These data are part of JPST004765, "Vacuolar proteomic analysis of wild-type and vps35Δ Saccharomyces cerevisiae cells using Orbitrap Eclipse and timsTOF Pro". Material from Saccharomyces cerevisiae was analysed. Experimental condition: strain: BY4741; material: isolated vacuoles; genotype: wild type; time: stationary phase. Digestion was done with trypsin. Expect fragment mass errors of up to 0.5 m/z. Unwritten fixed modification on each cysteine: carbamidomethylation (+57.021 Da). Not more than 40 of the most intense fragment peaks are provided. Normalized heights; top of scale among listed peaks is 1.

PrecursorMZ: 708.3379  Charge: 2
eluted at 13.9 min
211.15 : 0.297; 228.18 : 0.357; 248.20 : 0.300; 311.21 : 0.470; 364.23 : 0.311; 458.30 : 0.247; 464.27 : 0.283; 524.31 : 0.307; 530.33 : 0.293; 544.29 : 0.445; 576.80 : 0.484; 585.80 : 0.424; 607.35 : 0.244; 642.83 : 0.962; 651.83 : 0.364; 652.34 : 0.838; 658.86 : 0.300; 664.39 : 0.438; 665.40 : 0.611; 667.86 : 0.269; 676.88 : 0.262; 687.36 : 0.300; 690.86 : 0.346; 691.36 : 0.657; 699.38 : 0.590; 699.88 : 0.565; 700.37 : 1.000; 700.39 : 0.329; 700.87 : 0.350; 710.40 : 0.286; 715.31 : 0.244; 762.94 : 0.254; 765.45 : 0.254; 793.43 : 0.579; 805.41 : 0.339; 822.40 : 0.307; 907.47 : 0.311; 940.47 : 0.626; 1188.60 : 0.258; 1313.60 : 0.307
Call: LNTFM[Oxidation]ESITDTK
Confidence: 99%
Modified residues: oxidation on M5; Calculated monoisotopic mass: 1414.6650 Da; Precursor error: -2.6 ppm; Share of listed intensity explained: 32%; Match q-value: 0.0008; Precursor neutral mass: 1414.661 Da; Residues the ladder does not order: S7-I8, T9-D10, T11-K12
Fragment assignments:
211.15 : 0.297 <b(2)-NH3>; 228.18 : 0.357 <b(2)>; 248.20 : 0.300 <y(2)>; 311.21 : 0.470 <b(3)-H2O>; 364.23 : 0.311 <?>; 458.30 : 0.247 <b(4)-H2O>; 464.27 : 0.283 <y(4)>; 524.31 : 0.307 <?>; 530.33 : 0.293 <?>; 544.29 : 0.445 <y(9)(2+)>; 576.80 : 0.484 <?>; 585.80 : 0.424 <?>; 607.35 : 0.244 <?>; 642.83 : 0.962 <?>; 651.83 : 0.364 <y(11)(2+)>; 652.34 : 0.838 <?>; 658.86 : 0.300 <?>; 664.39 : 0.438 <y(6)>; 665.40 : 0.611 <?>; 667.86 : 0.269 <?>; 676.88 : 0.262 <?>; 687.36 : 0.300 <?>; 690.86 : 0.346 <?>; 691.36 : 0.657 <?>; 699.38 : 0.590 <prec-H2O(2+)>; 699.88 : 0.565 <?>; 700.37 : 1.000 <?>; 700.39 : 0.329 <?>; 700.87 : 0.350 <?>; 710.40 : 0.286 <?>; 715.31 : 0.244 <?>; 762.94 : 0.254 <?>; 765.45 : 0.254 <?>; 793.43 : 0.579 <y(7)>; 805.41 : 0.339 <?>; 822.40 : 0.307 <?>; 907.47 : 0.311 <?>; 940.47 : 0.626 <y(8)>; 1188.60 : 0.258 <y(10)>; 1313.60 : 0.307 <?>